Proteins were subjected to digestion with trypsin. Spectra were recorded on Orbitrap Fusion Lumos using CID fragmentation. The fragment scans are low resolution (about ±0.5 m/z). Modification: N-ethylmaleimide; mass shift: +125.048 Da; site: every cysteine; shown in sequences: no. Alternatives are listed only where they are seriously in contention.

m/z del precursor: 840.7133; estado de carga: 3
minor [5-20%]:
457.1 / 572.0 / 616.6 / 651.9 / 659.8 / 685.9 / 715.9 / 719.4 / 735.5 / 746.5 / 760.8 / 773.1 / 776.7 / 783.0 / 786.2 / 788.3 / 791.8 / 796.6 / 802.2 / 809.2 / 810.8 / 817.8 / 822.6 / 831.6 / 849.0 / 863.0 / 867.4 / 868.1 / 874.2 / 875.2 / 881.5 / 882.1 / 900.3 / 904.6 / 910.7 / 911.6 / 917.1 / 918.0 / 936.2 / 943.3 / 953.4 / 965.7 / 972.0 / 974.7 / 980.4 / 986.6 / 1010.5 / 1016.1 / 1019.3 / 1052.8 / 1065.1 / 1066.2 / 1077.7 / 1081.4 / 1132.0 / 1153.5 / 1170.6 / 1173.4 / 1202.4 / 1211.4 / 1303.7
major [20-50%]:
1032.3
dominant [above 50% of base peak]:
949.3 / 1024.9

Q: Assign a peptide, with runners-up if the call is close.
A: SGIMCTIHAYTGDQMTLDGPQR
Probability correct: 99%

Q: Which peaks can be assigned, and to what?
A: 457.1 (y4), 572.0 (y5), 659.8 (y12++), 776.7 (y14++), 786.2 (y7), 802.2 (b14++), 900.3 (y8-NH3), 917.1 (y8), 965.7 (b17-H2O++), 974.7 (b17++), 1032.3 (b18++), 1066.2 (y18++), 1132.0 (y19++), 1173.4 (b21++), 1202.4 (b10)

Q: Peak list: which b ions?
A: b10, b14, b17, b18 and b21.

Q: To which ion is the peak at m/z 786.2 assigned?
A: m/z: 786.2 | Ion: y7 | Description: the last 7 residues (TLDGPQR), charge 1+